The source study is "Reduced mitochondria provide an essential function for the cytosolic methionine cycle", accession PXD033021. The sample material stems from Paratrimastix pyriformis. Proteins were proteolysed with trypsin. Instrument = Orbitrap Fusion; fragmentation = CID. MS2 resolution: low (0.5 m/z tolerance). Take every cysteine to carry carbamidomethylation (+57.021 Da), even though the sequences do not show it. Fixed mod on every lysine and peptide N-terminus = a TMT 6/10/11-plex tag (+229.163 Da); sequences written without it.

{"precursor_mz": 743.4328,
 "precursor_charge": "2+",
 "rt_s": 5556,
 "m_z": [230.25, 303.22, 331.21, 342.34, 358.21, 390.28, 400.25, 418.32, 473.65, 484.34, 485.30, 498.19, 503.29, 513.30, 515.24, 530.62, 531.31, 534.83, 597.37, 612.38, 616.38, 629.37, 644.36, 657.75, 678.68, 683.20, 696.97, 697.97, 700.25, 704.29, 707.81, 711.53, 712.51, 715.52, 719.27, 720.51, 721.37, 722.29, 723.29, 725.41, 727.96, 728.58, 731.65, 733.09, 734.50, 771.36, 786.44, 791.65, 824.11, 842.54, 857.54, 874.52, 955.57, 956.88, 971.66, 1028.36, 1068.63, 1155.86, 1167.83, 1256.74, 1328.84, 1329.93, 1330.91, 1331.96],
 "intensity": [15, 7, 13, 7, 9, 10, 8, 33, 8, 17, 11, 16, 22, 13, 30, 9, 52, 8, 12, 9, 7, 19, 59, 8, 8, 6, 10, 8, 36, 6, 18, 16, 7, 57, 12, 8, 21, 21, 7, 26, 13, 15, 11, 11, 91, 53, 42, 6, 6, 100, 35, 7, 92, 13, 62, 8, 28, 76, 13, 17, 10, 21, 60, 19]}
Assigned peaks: 303.22: a1; 331.21: b1; 390.28: a2; 400.25: b2-H2O or y4-H2O; 418.32: y4 or b2; 498.19: y5-NH3; 503.29: a3; 513.30: b3-H2O; 515.24: y5; 531.31: b3; 534.83: y11^2+; 612.38: y6-NH3; 616.38: a4; 629.37: y6; 644.36: b4; 683.20: y7-NH3; 700.25: y7; 715.52: b5; 734.50: precursor-H2O^2+; 771.36: y8; 786.44: b6; 842.54: y9; 857.54: b7; 955.57: y10; 971.66: b8; 1068.63: y11 or b9; 1155.86: y12; 1167.83: b10
Best hit: TSILAAANPVSGR
Probability correct: 99%
Monoisotopic mass: 1484.8514 Da
Mass error: -0.2 ppm
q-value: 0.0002
Source protein: DNA helicase (PAPYR_6963, A0ABQ8UJ77)
Taxon: Paratrimastix pyriformis
Order taken from the database: P9-V10, S11-R13